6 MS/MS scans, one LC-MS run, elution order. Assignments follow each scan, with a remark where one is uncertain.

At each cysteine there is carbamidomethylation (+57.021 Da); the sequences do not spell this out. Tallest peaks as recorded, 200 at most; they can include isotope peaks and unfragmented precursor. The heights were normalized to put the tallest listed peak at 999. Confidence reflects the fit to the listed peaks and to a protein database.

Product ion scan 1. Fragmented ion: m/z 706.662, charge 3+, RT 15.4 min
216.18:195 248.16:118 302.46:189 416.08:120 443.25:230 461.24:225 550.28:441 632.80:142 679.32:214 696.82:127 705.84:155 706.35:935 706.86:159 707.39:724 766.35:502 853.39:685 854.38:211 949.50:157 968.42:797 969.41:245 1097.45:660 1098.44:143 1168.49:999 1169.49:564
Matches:
- DKKPVM[Oxidation]YAAEDSSESQSTK selected as M+1 (confidence 90%)
Elemental formula: C87H141N23O36S
Theoretical neutral mass: 2115.9630 Da
Explained peaks:
248.16	y(2)
550.28	y(5)
632.80	b(11)++
679.32	y(6)
766.35	y(7)
853.39	y(8)
968.42	y(9)
1097.45	y(10)
1168.49	y(11)
1169.49	y(11) isotope

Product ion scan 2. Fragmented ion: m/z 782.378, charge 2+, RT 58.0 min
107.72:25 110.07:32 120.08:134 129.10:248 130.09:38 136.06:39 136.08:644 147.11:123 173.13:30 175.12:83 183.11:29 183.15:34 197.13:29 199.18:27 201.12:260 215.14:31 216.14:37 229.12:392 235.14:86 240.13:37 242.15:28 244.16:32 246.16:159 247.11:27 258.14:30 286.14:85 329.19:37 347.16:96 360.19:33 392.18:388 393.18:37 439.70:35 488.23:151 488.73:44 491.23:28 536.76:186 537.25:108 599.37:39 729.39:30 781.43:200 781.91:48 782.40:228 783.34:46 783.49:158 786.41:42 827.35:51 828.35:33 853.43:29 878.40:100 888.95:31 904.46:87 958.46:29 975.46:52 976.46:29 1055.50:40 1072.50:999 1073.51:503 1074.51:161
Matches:
- DLYVPPPQYEDAR selected as M+1 (confidence 99%)
Elemental formula: C71H103N17O23
Theoretical neutral mass: 1561.7413 Da
Explained peaks:
136.08	immonium Y
175.12	y(1)
197.13	internal VP
201.12	a(2)
229.12	b(2)
246.16	y(2)
360.19	internal YVP
392.18	b(3)
393.18	b(3) isotope
439.70	y(7)++
488.23	y(8)++
488.73	y(8)++ isotope
536.76	y(9)++
537.25	y(9)++ isotope
878.40	y(7)
975.46	y(8)
976.46	y(8) isotope
1072.50	y(9)
1073.51	y(9) isotope
1074.51	y(9) 2nd isotope

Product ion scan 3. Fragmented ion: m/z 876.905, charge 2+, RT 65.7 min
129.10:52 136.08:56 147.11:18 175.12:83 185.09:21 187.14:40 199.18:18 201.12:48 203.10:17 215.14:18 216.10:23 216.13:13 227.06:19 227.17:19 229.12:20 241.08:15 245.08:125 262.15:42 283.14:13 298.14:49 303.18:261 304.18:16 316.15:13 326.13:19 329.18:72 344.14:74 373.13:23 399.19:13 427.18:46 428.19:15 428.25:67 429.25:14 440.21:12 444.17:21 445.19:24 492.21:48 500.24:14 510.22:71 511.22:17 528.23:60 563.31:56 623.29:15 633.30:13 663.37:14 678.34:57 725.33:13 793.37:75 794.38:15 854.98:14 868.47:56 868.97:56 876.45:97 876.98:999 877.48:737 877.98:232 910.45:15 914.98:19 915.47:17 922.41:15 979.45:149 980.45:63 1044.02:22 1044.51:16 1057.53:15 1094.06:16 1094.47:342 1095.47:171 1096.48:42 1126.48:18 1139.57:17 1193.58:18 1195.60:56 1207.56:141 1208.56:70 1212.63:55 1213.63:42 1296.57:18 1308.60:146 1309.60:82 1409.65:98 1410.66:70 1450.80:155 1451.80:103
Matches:
- EDVTTIN[Deamidated]WDDTTVSR (confidence 99%)
Elemental formula: C73H113N19O31
Theoretical neutral mass: 1751.7850 Da
Explained peaks:
175.12	y(1)
185.09	internal TT-H2O
187.14	internal TI-CO
201.12	internal VT
203.10	internal TT
215.14	internal TI
227.06	b(2)-H2O
229.12	internal IN[Deamidated]
245.08	b(2)
262.15	y(2)
316.15	a(3)
326.13	b(3)-H2O
344.14	b(3)
427.18	b(4)-H2O
445.19	b(4)
528.23	b(5)-H2O
563.31	y(5)
678.34	y(6)
793.37	y(7)
794.38	y(7) isotope
979.45	y(8)
980.45	y(8) isotope
1094.47	y(9)
1095.47	y(9) isotope
1096.48	y(9) 2nd isotope
1207.56	y(10)
1208.56	y(10) isotope
1308.60	y(11)
1309.60	y(11) isotope
1409.65	y(12)
1410.66	y(12) isotope

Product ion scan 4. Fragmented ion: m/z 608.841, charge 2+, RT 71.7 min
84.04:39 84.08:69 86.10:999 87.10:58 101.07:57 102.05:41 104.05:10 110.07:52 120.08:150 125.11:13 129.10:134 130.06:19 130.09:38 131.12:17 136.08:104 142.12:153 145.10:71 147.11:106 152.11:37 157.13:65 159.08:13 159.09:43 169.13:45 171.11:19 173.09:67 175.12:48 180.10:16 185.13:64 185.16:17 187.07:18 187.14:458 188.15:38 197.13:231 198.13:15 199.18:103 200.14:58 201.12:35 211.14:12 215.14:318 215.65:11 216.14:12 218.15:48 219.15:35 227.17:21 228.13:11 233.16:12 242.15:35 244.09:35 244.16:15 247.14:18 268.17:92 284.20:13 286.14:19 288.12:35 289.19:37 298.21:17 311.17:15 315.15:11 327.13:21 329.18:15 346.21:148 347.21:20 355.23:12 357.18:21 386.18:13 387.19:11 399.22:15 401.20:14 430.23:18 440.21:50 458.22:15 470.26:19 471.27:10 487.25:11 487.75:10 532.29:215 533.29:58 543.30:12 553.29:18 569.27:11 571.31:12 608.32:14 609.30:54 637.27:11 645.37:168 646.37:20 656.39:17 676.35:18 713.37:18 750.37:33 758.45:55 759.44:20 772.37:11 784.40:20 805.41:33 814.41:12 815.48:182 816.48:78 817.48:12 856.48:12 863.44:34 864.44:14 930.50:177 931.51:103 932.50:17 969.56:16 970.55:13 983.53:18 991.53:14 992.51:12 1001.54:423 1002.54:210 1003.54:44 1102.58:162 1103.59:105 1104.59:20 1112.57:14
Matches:
- ITADGLLWGAAK selected as M+1 (confidence 99%)
Elemental formula: C56H90N14O16
Theoretical neutral mass: 1214.6659 Da
Explained peaks:
84.08	immonium K-NH3
86.10	immonium L/I
87.10	immonium L/I isotope
129.10	y(1)-H2O
130.09	y(1)-NH3
145.10	internal TA-CO
147.11	y(1)
159.08	internal AD-CO
159.09	immonium W
171.11	internal GL
173.09	internal TA
187.07	internal AD
187.14	a(2)
188.15	a(2) isotope
197.13	b(2)-H2O
198.13	b(2)-H2O isotope
199.18	internal LL-CO
200.14	y(2)-H2O
201.12	y(2)-NH3
215.14	b(2)
216.14	b(2) isotope
218.15	y(2)
227.17	internal LL
244.09	internal ADG
268.17	b(3)-H2O
284.20	internal GLL
286.14	internal DGL
288.12	internal TAD
289.19	y(3)
315.15	internal WGA
329.18	y(4)-NH3
346.21	y(4)
347.21	y(4) isotope
357.18	internal ADGL
386.18	internal WGAA
399.22	internal DGLL
401.20	b(4)
430.23	a(5)
440.21	b(5)-H2O
458.22	b(5)
532.29	y(5)
533.29	y(5) isotope
553.29	b(6)-H2O
571.31	b(6)
645.37	y(6)
646.37	y(6) isotope
758.45	y(7)
815.48	y(8)
816.48	y(8) isotope
930.50	y(9)
931.51	y(9) isotope
932.50	y(9) 2nd isotope
983.53	y(10)-H2O
1001.54	y(10)
1002.54	y(10) isotope
1102.58	y(11)
1103.59	y(11) isotope
1104.59	y(11) 2nd isotope

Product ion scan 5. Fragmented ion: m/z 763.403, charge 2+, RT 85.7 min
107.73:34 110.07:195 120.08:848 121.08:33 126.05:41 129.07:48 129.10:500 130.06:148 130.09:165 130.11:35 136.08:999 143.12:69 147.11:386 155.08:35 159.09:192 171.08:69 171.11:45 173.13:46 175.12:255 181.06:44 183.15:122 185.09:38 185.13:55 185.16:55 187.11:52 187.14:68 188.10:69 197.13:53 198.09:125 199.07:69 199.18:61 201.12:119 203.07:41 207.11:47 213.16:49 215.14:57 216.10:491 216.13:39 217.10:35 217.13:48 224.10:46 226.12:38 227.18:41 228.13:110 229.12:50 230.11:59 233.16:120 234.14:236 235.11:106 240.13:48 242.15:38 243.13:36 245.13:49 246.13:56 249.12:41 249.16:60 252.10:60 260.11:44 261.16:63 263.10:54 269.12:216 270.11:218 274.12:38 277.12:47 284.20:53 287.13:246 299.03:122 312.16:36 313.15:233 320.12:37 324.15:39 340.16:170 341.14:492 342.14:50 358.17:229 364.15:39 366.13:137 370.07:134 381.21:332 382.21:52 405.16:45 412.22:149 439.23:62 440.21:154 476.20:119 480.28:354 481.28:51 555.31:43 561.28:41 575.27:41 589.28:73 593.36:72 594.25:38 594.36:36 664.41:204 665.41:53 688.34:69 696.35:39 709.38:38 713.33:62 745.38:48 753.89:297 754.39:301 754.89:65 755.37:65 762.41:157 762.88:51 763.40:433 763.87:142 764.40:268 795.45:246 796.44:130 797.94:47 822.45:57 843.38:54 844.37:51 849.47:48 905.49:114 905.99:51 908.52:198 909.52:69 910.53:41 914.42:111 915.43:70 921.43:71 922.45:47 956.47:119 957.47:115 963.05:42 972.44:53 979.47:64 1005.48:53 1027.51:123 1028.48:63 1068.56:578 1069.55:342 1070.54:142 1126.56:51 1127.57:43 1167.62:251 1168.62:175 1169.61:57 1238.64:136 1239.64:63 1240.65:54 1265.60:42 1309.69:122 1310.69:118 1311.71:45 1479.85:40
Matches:
- QSAAVCLMAIVFSK selected as M+1 (confidence 99%)
Elemental formula: C67H113N17O19S2
Theoretical neutral mass: 1523.7840 Da
Explained peaks:
120.08	immonium F
121.08	immonium F isotope
129.10	y(1)-H2O
130.09	y(1)-NH3
130.11	y(1)-H2O isotope
143.12	internal AV-CO
147.11	y(1)
171.11	internal AV
185.13	internal AI
185.16	internal IV-CO
188.10	a(2)
198.09	b(2)-H2O
199.07	b(2)-NH3
207.11	internal FS-CO
213.16	internal IV
216.10	b(2)
216.13	y(2)-H2O
217.10	b(2) isotope
217.13	internal LM-CO
230.11	internal SAA
234.14	y(2)
235.11	internal FS
242.15	internal AAV
245.13	internal LM
246.13	internal CL-CO
260.11	internal VC
269.12	b(3)-H2O
270.11	b(3)-NH3
274.12	internal CL
284.20	internal AIV
287.13	b(3)
340.16	b(4)-H2O
341.14	b(4)-NH3
358.17	b(4)
381.21	y(3)
382.21	y(3) isotope
405.16	internal CLM
439.23	b(5)-H2O
440.21	b(5)-NH3
476.20	internal CLMA
480.28	y(4)
481.28	y(4) isotope
593.36	y(5)
664.41	y(6)
665.41	y(6) isotope
713.33	b(7)-NH3
753.89	prec-H2O++
754.39	prec-NH3++
754.89	prec-NH3++ isotope
795.45	y(7)
843.38	b(8)-H2O
844.37	b(8)-NH3
908.52	y(8)
909.52	y(8) isotope
910.53	y(8) 2nd isotope
914.42	b(9)-H2O
915.43	b(9)-H2O isotope
1027.51	b(10)-H2O
1028.48	b(10)-NH3
1068.56	y(9)
1069.55	y(9) isotope
1126.56	b(11)-H2O
1127.57	b(11)-H2O isotope
1167.62	y(10)
1168.62	y(10) isotope
1238.64	y(11)
1239.64	y(11) isotope
1240.65	y(11) 2nd isotope
1309.69	y(12)
1310.69	y(12) isotope

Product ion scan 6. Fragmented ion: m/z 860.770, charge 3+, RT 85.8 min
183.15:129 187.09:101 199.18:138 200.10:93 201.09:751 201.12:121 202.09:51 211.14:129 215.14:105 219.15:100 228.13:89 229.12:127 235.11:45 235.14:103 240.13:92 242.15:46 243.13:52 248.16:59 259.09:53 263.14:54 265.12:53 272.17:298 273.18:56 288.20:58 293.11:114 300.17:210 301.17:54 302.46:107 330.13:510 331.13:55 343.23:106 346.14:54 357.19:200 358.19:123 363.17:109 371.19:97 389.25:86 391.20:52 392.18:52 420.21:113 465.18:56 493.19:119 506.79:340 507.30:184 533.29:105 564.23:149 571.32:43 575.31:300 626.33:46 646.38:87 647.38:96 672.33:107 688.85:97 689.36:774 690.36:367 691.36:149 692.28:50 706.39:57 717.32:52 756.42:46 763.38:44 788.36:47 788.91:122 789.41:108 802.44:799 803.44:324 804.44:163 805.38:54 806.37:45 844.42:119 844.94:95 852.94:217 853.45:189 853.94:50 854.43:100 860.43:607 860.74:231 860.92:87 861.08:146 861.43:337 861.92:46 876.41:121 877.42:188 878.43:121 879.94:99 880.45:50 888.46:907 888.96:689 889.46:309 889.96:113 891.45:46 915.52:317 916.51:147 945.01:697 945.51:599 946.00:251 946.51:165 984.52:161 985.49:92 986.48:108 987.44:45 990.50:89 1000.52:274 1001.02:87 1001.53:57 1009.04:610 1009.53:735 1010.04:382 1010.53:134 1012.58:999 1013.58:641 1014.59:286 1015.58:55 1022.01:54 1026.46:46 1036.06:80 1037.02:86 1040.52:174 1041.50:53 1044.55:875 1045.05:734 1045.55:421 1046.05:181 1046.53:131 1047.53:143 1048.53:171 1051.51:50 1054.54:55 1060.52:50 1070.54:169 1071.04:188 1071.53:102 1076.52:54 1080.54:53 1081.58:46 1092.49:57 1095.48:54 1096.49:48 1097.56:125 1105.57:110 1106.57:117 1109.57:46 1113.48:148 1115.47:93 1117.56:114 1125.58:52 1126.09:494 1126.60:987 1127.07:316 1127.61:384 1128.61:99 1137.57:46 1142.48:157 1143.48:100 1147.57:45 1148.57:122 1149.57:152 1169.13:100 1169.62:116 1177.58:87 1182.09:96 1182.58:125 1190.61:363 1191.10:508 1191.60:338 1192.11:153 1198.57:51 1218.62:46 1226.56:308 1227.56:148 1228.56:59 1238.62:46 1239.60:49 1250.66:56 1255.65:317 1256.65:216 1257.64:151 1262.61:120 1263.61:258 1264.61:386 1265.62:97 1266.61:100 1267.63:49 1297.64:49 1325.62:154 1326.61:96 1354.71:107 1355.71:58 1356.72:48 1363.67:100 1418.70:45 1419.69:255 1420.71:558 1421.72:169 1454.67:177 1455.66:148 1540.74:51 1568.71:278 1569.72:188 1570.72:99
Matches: unassigned

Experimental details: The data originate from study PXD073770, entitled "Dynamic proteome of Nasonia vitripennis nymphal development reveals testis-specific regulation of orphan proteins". Taxon: Nasonia vitripennis. Digested with trypsin. Measurements were performed with Q Exactive HF as the instrument.